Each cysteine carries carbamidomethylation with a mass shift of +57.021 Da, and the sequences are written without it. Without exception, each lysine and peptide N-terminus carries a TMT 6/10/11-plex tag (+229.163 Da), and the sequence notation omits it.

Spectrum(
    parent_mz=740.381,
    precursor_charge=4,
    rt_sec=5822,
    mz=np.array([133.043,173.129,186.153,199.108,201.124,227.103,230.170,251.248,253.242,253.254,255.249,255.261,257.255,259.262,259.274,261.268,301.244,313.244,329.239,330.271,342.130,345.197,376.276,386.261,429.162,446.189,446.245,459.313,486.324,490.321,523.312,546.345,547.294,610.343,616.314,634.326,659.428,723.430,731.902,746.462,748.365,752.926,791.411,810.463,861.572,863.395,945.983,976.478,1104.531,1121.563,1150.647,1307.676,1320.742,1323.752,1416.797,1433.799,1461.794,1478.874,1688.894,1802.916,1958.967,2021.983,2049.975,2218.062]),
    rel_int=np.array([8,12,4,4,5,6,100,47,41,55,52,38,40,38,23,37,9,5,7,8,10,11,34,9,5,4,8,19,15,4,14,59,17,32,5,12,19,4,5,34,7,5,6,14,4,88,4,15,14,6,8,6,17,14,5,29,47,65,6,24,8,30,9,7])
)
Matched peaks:
y1+: 376.28
y2+: 523.31
y3+: 610.34
y4+: 723.43
y5+: 810.46
b1+: 345.20
b2+: 446.25
b3+: 547.29
b4+: 634.33
b5+: 748.37
b6+: 863.40
b7+: 976.48
b8+: 1104.53
b9+: 1461.79
b12+: 1802.92
b14+: 2049.98
y2-CH4SO+: 459.31
y3-CH4SO+: 546.35
y4-CH4SO+: 659.43
y5-CH4SO+: 746.46
b4-H2O+: 616.31
b16-H2O+: 2218.06
a9+: 1433.80
a14+: 2021.98
internal PED: 342.13
internal PEDS: 429.16
imm. C(cam): 133.04
tag ion: 230.17
Best hit: DTTSNDIQKPEDSCVSLSM[+15.9949]K (confident, 99%)
Molecular formula: C114[13C]12H211N28[15N]3O45S2
Explained intensity: 52%
Organism: Mytilus galloprovincialis
Precursor neutral mass: 2957.495 Da
Order not shown by the fragments: P10-D12, S13-C14

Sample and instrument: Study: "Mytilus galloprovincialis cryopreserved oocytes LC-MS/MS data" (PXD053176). Organism of origin: Mytilus galloprovincialis. Sample conditions: material: oocytes; multiplexed conditions: seawater control, DMSO 1.5 M, ethylene glycol 1.5 M, each cryoprotectant with flash freezing or monitored slow freezing; fraction: 4. The enzyme used for digestion was trypsin. Data acquired on LTQ Orbitrap Elite.